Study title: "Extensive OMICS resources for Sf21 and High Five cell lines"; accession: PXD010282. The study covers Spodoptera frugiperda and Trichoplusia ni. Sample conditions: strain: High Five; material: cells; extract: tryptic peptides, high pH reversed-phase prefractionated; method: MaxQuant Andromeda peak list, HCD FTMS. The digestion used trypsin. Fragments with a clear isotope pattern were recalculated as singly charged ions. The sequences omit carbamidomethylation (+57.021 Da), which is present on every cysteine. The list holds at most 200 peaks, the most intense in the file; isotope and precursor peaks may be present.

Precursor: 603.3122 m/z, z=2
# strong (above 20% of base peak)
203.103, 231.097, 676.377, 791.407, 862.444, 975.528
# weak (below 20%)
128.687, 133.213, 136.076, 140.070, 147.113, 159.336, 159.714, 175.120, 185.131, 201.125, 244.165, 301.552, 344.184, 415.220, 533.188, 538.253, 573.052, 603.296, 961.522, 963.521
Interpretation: TELADPASVFR
Posterior probability: 0.99
Chemical formula: C53H84N14O18
Matched intensity: 84%
Bonds covered: 5 of 10
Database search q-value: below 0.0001
Protein: ELMO domain-containing protein 2 (LOC113500697, A0A7E5W9Q4)
Location: 295-305
Taxon: Trichoplusia ni
Precursor neutral mass: 1204.610 Da
Marked peaks:
- 175.12: y1 +R
- 676.38: y6
- 791.41: y7 +D
- 862.44: y8 +A
- 975.53: y9 +L
- 231.10: b2 +TE
- 344.18: b3 +L
- 415.22: b4 +A
- 203.10: a2
- 185.13: internal LA